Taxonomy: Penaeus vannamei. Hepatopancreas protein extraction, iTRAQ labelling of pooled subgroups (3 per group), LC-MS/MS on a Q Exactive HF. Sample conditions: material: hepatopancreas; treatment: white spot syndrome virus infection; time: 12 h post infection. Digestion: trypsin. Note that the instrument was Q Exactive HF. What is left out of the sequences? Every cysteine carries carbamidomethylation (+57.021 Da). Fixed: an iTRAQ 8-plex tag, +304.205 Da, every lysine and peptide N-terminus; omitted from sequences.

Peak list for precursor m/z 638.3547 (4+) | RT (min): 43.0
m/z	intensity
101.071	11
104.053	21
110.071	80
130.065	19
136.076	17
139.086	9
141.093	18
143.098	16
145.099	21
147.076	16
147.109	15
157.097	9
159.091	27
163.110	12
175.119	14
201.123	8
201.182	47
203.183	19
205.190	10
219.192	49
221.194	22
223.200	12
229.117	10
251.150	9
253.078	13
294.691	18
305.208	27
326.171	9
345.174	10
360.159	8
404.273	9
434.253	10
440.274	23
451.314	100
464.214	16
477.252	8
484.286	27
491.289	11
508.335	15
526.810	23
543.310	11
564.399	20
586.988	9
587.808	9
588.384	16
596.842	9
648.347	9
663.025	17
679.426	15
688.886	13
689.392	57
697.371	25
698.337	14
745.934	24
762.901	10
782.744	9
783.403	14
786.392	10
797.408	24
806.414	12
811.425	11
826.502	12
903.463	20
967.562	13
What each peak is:
m/z 451.31: y1 +K
m/z 564.40: y2 +L
m/z 679.43: y3 +D
m/z 826.50: y4 +F
m/z 967.56: b3 +KDD
m/z 484.29: b3^2
m/z 596.84: b5^2 +PQ
m/z 697.37: b7^2 +SN
m/z 762.90: b8^2 +M
m/z 806.41: b9^2 +S
m/z 783.40: y11-H2O^2
m/z 797.41: b9-H2O^2
m/z 101.07: imm Q
m/z 104.05: imm M
Top hit: KDDPQSNMSIFDLK
Probability: 99%
Alternatives: -
Calculated mass: 2549.3928 Da
Precursor error: -1.2 ppm
Bonds covered: 9 of 13
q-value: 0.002
Protein's organism: Penaeus vannamei
Observed mass: 2549.390 Da
Order taken from the database: K1-D3, P4-Q5, S6-N7